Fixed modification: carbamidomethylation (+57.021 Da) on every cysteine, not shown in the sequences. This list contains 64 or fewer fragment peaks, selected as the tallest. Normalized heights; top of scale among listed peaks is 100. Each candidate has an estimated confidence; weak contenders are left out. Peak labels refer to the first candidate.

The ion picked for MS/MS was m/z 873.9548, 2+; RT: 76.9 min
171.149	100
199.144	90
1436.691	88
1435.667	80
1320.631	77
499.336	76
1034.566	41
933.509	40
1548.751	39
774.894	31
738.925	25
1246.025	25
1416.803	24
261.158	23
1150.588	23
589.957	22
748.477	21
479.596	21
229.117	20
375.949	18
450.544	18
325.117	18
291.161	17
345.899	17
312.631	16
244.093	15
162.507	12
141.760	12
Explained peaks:
y4 499.336
y8 933.509
y9 1034.566
y12 1320.631
y13 1435.667
y14 1548.751
y14^2+ 774.894
b2 199.144
a2 171.149
internal ID 229.117
Proposed peptide: VVIDGNDTGEFTPVRK 90%
Mods: none; Molecular formula: C76H123N21O26; Error: +0.1 ppm; Explained intensity: 59%; Bond coverage: 6 of 15; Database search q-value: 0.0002; Protein's organism: Bdellovibrio bacteriovorus

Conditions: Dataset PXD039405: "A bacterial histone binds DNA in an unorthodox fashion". The study tests whether the histone-fold protein Bd0055 is an abundant chromatin component in the predatory bacterium Bdellovibrio bacteriovorus. Label-free proteomics was done on whole cell extracts of attack-phase cells and on sucrose-gradient fractions (soluble top fraction versus nucleoid fraction) to measure protein abundance and nucleoid enrichment. This deposit holds whole cell extract runs and top-fraction runs, each in duplicate. Conditions of this sample: organism: Bdellovibrio bacteriovorus; material: cells; extract: whole cell extract; method: Q Exactive, HCD, 120 min gradient. The protease here was trypsin. The data were collected using HCD fragmentation.